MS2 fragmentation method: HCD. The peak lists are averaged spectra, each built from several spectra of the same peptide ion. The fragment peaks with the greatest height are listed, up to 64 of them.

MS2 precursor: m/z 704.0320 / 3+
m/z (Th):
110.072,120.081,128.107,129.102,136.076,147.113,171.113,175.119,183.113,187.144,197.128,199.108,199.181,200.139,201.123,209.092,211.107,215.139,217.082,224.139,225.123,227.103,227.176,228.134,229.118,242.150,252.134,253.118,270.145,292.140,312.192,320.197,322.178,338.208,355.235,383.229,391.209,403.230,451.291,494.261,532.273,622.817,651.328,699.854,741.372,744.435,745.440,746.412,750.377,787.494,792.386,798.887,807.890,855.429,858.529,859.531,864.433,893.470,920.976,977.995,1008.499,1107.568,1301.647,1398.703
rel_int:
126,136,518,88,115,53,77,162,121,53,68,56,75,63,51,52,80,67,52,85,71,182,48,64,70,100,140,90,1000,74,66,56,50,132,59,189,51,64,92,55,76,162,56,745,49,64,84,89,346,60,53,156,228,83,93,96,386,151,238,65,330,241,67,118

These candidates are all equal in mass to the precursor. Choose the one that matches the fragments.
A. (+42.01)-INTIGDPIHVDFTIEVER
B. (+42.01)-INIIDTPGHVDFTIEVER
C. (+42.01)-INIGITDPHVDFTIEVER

B, that is, (+42.01)-INIIDTPGHVDFTIEVER. Tally of matched b and y ions: 11 for A, 19 for B and 13 for C.

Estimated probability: 99%
Assigned peaks: y1 (175.119), y3 (403.230), y4 (532.273), y6 (746.412), y7 (893.470), y8 (1008.499), y9 (1107.568), y10 2+ (622.817), y11 (1301.647), y11 2+ (651.328), y12 (1398.703), y12 2+ (699.854), y13 2+ (750.377), y14 2+ (807.890), y15 2+ (864.433), y16 2+ (920.976), y17 2+ (977.995), b2 (270.145), b3 (383.229), y13-H2O 2+ (741.372), y14-H2O 2+ (798.887), y15-H2O 2+ (855.429), b2-H2O (252.134), b2-NH3 (253.118), a1 (128.107), a2 (242.150), a3 (355.235), int. TP-CO (171.113), int. TI-CO (187.144), int. TI-H2O (197.128), int. TP (199.108), int. II-CO (199.181), int. NI-CO (200.139), int. ID-CO (201.123), int. TI (215.139), int. DT (217.082), int. II (227.176), int. NI (228.134), int. ID (229.118), int. PGH (292.140), int. PGHV (391.209), immonium H (110.072), immonium F (120.081)